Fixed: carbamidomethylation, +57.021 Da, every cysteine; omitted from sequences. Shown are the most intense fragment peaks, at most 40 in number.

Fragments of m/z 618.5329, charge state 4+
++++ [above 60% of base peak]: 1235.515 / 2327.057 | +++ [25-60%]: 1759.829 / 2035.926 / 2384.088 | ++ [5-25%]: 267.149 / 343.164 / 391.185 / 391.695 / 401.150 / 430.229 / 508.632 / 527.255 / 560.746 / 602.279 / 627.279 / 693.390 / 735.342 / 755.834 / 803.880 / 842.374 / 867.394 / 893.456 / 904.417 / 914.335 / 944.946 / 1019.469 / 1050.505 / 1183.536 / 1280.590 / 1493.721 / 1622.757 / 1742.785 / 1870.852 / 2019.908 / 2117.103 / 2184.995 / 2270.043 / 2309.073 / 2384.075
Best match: SGGSFFEHEGRPLCENHFHAR
Chance of being right: 0.99
Modifications: only the fixed ones | Calculated monoisotopic mass: 2470.0985 Da | Precursor error: +1.6 ppm | Bond coverage: 10 of 20 | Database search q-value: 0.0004 | From protein: Transforming growth factor beta-1-induced transcript 1 protein (TGFB1I1, O43294) | Position in protein: 380-400 | Observed mass: 2470.102 Da | Peptide ends: one end was not made by the enzyme
Annotated peaks: 944.946 -> y15²⁺, 1183.536 -> y9, 1280.590 -> y10, 1493.721 -> y12, 1622.757 -> y13, 1742.785 -> y14-NH3, 1759.829 -> y14, 1870.852 -> y15-H2O, 2035.926 -> y16, 2270.043 -> y18, 2309.073 -> y19-H2O, 2327.057 -> y19, 2384.075 -> y20

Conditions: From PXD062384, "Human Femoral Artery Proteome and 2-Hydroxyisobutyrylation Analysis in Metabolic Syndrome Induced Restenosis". The specimen is from Homo sapiens. Protease: trypsin. The peptides were measured on timsTOF Pro. Charge deconvolution was applied to those fragments whose charge was readable.